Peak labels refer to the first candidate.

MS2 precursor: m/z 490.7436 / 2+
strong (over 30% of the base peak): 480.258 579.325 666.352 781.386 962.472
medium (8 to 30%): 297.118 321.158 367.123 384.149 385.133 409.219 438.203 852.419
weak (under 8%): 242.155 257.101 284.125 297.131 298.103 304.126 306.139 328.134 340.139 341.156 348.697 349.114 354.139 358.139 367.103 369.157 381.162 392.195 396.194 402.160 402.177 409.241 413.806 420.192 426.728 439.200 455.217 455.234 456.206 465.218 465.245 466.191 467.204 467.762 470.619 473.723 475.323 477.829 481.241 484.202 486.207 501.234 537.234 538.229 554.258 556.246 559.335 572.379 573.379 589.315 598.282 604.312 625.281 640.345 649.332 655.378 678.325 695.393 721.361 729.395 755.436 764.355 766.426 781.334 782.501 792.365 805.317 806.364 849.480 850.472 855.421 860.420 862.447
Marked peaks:
409.219  y3
480.258  y4
579.325  y5
666.352  y6
781.386  y7
852.419  y8
402.160  b4
501.234  b5
806.364  b8
321.158  y2-NH3
392.195  y3-NH3
649.332  y6-NH3
764.355  y7-NH3
297.118  b3-H2O
298.103  b3-NH3
384.149  b4-H2O
385.133  b4-NH3
484.202  b5-NH3
554.258  b6-H2O
Possible sequences:
1) QADSVAAYR [0.99]
Formula: C41H65N13O15
Monoisotopic mass: 979.4723 Da
Precursor error: +0.3 ppm
Share of listed intensity explained: 52%
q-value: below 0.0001
Source protein: Tetratricopeptide repeat family protein (CCNA_03228, A0A0H3CBU7)
Residues: 297-305

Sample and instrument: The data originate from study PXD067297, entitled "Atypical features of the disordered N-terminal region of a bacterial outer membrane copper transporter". Taxon: Caulobacter vibrioides NA1000. The sample: strain: NA1000; medium: PYE. Enzyme: trypsin. Acquired on timsTOF Pro.